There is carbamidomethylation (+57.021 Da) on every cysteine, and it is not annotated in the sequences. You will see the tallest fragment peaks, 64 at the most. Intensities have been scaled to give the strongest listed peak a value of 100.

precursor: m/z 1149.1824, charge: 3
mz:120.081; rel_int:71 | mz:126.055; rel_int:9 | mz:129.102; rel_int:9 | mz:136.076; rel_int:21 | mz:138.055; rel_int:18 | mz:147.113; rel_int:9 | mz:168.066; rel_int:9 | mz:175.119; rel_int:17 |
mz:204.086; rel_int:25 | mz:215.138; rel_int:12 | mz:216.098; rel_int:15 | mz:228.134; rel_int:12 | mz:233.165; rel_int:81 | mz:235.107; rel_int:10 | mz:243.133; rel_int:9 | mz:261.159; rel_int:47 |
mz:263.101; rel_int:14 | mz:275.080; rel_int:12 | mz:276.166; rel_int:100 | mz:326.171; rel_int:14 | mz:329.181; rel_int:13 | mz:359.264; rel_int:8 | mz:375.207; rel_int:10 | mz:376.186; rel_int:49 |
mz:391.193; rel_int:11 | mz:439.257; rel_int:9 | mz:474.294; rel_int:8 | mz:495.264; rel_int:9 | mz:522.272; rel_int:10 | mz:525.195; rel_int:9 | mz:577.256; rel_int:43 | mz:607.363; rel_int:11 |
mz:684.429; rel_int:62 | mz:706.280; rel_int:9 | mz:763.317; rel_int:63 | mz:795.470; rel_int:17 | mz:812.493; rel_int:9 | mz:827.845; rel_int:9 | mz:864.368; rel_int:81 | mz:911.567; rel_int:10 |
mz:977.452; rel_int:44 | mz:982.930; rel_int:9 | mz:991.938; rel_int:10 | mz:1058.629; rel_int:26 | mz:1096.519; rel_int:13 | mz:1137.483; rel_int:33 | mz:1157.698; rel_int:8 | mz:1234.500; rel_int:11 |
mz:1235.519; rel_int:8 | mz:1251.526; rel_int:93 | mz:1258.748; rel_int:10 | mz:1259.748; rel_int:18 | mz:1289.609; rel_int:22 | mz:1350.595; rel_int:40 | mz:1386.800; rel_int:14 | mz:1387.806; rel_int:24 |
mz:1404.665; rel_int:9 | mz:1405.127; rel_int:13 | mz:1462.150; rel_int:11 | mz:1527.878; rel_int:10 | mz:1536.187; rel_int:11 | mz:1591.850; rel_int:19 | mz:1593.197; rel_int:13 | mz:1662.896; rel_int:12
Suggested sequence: IFDFDDDGTLDREDLSQLVNCLTGEGEDTR - firm
Modified residues: only the fixed ones; Elemental formula: C143H221N39O58S; Matched intensity: 66%; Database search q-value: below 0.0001; From protein: Calcium and integrin-binding protein 1 (Cib1, Q9Z0F4); Taxon: Mus musculus; Measured neutral mass: 3444.525 Da; Residues the ladder does not order: I1-F2, G8-D11, R12-D14, L15-Q17, G24-E25, G26-E27
Interpreted peaks:
- imm F, 120.081
- y1, 175.119
- internal TL, 215.138
- internal SQ, 216.098
- a2, 233.165
- internal FD-CO, 235.107
- b2, 261.159
- internal FD, 263.101
- internal NC, 275.080
- y2, 276.166
- internal LSQ, 329.181
- b3, 376.186
- y3, 391.193
- internal FDFD, 525.195
- y5, 577.256
- y7, 763.317
- b14++, 827.845
- y8, 864.368
- y9, 977.452
- b17-H2O++, 982.930
- b17++, 991.938
- y19++, 1096.519
- y10, 1137.483
- y11-NH3, 1234.500
- y11, 1251.526
- y23++, 1289.609
- y12, 1350.595
- y26++, 1462.150
- y28++, 1593.197
Apparently also in the isolation window: FLFGGLAGM[Oxidation]GATVFVQPLDLVK, 2+, precursor 1148.62. Ions: y1 147.113, y3 359.264, y4 474.294, b5 522.272, y6 684.429, y9 1058.629, y10 1157.698, y13 1386.800

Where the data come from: The biological source of the sample is Mus musculus. Conditions of this sample: genotype: wild type; material: intestine; extract: integral membrane fraction (carbonate-extracted); time: adult. The proteins had been digested by trypsin.